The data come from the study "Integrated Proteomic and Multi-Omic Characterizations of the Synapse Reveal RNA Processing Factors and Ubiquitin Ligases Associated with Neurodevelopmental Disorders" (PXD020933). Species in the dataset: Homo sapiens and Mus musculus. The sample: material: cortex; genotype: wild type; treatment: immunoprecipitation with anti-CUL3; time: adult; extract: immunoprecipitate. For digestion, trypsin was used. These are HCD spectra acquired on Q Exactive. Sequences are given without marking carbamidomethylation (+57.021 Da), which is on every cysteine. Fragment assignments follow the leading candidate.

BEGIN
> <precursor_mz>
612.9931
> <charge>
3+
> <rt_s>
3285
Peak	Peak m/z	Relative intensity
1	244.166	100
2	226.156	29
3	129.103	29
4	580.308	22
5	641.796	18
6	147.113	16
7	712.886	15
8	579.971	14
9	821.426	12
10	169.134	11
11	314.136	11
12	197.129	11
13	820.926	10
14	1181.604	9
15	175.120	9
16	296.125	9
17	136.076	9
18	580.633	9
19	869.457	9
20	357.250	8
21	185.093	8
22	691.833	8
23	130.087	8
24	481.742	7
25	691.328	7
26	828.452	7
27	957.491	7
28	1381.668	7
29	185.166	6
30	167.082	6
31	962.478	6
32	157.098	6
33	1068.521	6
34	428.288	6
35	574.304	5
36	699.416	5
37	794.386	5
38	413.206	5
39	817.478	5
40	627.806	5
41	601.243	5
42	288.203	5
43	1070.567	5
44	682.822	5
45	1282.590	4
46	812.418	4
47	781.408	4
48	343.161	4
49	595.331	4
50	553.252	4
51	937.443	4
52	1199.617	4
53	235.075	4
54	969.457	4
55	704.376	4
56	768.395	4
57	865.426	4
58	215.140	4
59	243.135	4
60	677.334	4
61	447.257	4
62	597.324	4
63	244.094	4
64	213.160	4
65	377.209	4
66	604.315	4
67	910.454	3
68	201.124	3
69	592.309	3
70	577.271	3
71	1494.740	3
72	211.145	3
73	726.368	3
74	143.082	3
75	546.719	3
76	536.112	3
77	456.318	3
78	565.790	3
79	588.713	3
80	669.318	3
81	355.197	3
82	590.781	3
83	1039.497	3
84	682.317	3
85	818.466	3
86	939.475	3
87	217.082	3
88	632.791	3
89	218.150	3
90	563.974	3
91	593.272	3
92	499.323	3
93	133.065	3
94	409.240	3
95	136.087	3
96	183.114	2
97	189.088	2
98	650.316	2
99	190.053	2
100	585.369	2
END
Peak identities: 147.113 y1 +K; 244.166 y2 +P; 357.250 y3 +I; 456.318 y4 +V; 585.369 y5 +E; 699.416 y6 +N; 828.452 y7 +E; 957.491 y8 +E; 1070.567 y9 +L; 1199.617 y10 +E; 712.886 y12^2+ +PK; 820.926 y14^2+ +SE; 869.457 y15^2+ +P; 579.971 y15^3+; 197.129 b2 +VP; 413.206 b4 +SE; 1381.668 b12; 691.328 b12^2+; 129.103 y1-H2O; 130.087 y1-NH3; 226.156 y2-H2O; 939.475 y8-H2O; 1181.604 y10-H2O; 704.376 y12-NH3^2+; 768.395 y13-H2O^2+; 812.418 y14-NH3^2+; 682.317 b12-H2O^2+; 682.822 b12-NH3^2+; 169.134 a2; 296.125 internal-PSE-H2O; 314.136 internal-PSE; 343.161 internal-NEV; 355.197 internal-EPK; 597.324 internal-PKELE; 726.368 internal-PKELEE; 580.308 y15^3+ 13C; 691.833 b12^2+ 13C; 821.426 y14^2+ 13C
Match: VPSEPKELEENEVIPK (99%)
Chemical formula: C81H133N19O29
Calculated mass: 1835.9517 Da
Mass error: +3.2 ppm
Explained intensity: 61%
Source protein: Syndecan-4 (Sdc4, O35988)
Taxon: Mus musculus
Observed mass: 1835.957 Da
Residues whose order the peaks leave open: S3-E4, P5-K6